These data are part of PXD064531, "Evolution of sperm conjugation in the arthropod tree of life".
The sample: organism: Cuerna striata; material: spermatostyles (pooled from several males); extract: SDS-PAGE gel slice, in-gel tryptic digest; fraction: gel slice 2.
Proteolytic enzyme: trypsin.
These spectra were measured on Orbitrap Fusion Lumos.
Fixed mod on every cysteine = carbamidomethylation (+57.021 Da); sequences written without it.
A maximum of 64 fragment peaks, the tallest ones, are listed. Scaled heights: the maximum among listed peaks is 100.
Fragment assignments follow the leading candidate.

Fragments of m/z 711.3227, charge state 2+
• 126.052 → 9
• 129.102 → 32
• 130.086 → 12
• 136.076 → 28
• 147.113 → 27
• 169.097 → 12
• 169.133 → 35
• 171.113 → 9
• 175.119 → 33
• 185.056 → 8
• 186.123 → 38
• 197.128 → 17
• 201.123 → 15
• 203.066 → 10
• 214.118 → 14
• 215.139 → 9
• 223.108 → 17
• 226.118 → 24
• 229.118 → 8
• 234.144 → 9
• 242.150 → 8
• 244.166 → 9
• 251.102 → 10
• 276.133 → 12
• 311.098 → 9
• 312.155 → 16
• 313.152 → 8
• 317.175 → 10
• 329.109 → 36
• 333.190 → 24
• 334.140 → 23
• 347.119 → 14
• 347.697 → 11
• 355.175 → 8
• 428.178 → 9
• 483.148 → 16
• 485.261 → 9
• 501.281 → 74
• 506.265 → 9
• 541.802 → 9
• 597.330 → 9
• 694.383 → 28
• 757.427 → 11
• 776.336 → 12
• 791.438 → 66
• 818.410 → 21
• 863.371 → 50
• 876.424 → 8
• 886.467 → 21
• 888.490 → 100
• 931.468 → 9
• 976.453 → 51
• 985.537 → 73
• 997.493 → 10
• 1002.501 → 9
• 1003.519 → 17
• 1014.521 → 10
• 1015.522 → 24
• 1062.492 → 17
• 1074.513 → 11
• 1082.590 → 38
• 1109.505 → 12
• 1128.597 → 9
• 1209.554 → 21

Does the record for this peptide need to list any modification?
No reportable modification.

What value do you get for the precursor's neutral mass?
Taking the proton mass 1.00728 off the m/z and then multiplying by 2 gives 1420.631 Da.

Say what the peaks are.
147.113,y1+ +K
333.190,y2+ +W
501.281,y4+ +PA
776.336,y6+ +CD
863.371,y7+ +S
976.453,y8+ +L
203.066,b2+ +DS
347.119,b4+ +GS
129.102,y1-H2O+
130.086,y1-NH3+
185.056,b2-H2O+
329.109,b4-H2O+
428.178,b5-H2O+
355.175,internal PAW

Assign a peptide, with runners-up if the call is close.
DSGSVLSCDPAWK - 99%
Apparently also in the isolation window: SYTVTEGSPQPPPPPPIPDR, 3+, precursor 711.36. Ions: y1+ 175.119, b2+ 251.102, y5+ 597.330, y6+ 694.383, y7+ 791.438, y8+ 888.490, y10+ 1082.590